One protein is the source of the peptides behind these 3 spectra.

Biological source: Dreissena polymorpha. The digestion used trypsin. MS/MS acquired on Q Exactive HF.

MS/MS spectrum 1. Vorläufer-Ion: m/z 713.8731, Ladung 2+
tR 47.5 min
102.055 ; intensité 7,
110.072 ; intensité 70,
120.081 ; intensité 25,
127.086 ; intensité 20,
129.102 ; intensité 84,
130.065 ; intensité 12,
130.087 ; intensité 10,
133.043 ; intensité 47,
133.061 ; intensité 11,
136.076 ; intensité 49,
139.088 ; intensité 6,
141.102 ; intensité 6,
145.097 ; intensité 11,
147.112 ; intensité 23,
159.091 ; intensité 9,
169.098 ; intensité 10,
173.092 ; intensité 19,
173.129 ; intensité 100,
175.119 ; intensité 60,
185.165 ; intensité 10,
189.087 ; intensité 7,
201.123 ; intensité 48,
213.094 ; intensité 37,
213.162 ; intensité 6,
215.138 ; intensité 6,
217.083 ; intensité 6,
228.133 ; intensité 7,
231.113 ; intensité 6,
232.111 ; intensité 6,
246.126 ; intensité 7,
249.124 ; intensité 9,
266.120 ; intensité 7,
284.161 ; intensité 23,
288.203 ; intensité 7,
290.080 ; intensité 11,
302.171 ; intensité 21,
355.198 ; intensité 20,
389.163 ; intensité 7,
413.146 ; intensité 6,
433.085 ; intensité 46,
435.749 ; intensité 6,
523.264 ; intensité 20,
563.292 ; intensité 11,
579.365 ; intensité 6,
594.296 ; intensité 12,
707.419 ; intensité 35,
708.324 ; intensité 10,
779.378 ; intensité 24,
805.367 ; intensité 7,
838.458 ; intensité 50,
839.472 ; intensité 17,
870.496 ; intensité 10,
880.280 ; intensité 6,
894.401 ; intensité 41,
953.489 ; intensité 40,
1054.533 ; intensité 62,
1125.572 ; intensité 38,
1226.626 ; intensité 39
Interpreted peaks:
136.076  immonium Y
145.097  int(TA-CO)
173.092  int(TA)
173.129  a(2)
175.119  y(1)
189.087  int(TD-CO)
201.123  b(2)
215.138  int(LT)
217.083  int(TD)
284.161  b(3)-H2O
302.171  b(3)
355.198  b(4)-H2O
389.163  int(TATD)
563.292  y(10)²⁺
579.365  y(4)
707.419  y(6)
838.458  y(7)
953.489  y(8)
1054.533  y(9)
1125.572  y(10)
1226.626  y(11)
Assignment: SLTATDMGALYKR
Estimated probability: 0.99

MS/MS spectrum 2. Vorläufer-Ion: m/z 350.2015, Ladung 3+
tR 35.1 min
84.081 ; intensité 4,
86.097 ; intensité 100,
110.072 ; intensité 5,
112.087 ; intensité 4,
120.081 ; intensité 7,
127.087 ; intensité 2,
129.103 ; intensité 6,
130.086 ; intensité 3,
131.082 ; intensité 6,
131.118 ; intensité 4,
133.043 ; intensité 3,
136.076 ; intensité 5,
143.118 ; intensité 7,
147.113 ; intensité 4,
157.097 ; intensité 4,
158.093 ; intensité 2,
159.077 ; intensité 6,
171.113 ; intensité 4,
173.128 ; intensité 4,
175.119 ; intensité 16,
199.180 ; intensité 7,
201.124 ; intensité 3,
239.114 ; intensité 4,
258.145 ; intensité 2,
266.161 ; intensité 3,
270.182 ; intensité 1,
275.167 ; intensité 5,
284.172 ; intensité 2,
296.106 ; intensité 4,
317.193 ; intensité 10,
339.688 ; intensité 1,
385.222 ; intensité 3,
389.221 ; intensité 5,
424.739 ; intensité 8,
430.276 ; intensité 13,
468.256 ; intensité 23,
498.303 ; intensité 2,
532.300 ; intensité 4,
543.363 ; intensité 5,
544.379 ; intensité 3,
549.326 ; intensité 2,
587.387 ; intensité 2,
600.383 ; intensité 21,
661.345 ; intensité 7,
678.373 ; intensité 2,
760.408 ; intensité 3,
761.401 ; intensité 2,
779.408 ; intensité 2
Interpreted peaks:
86.097  immonium L/I
112.087  immonium R-NH3
120.081  immonium F
131.082  int(SA-CO)
143.118  int(AV-CO)
158.093  y(1)-NH3
159.077  int(SA)
171.113  int(AV)
173.128  a(2)
175.119  y(1)
201.124  b(2)
258.145  int(SAV)
275.167  y(4)²⁺
339.688  y(5)²⁺
389.221  y(6)²⁺
424.739  y(7)²⁺
468.256  y(8)²⁺
532.300  y(4)-NH3
549.326  y(4)
661.345  y(5)-NH3
678.373  y(5)
760.408  y(6)-NH3
Assignment: ISAVEAFRR
Estimated probability: 0.99

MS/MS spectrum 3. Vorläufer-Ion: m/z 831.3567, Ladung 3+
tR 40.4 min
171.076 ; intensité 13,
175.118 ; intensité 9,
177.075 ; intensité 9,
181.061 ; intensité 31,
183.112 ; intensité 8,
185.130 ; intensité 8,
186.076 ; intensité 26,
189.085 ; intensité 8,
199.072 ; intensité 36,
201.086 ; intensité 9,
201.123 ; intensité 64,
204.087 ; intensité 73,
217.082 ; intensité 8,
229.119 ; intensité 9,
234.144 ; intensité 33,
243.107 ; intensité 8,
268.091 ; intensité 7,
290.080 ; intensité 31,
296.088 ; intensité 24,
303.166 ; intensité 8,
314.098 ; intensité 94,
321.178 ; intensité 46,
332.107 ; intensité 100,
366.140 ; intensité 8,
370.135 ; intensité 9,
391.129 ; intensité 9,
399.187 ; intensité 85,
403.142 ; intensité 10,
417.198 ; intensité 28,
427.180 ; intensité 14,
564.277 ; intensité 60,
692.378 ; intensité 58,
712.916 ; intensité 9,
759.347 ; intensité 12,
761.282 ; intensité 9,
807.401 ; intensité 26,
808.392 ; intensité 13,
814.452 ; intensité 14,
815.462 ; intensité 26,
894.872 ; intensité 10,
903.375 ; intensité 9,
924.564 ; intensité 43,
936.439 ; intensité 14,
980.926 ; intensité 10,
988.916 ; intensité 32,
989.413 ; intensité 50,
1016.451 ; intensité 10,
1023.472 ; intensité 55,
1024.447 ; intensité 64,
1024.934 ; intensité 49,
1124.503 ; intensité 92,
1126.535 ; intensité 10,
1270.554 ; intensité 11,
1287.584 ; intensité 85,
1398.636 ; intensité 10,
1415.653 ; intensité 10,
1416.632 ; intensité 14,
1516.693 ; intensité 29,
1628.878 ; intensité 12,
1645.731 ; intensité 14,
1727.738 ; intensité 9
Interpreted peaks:
185.130  int(IA)
189.085  a(2)
199.072  b(2)-H2O
201.123  int(DI-CO)
217.082  b(2)
229.119  int(DI)
234.144  y(2)
243.107  int(AGN)
290.080  int(C(cam)E)
303.166  y(3)-H2O
314.098  b(3)-H2O
321.178  y(3)
332.107  b(3)
391.129  int(C(cam)ET)
403.142  int(AGNC(cam))
427.180  b(4)-H2O
564.277  y(5)
692.378  y(6)
807.401  y(7)
894.872  y(15)-NH3²⁺
903.375  y(15)²⁺
936.439  y(8)
988.916  y(17)²⁺
989.413  y(17)²⁺ iso1
1023.472  y(9)
1024.447  y(18)²⁺
1124.503  y(10)
1270.554  y(11)-NH3
1287.584  y(11)
1398.636  y(12)-NH3
1415.653  y(12)
1516.693  y(13)
1645.731  y(14)
Assignment: ESDIAGNC(cam)ETQYTSEDKGWSSK
Estimated probability: 0.99

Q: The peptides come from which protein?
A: Vitellogenin domain-containing protein (DPMN_085284, A0A9D3YGL5).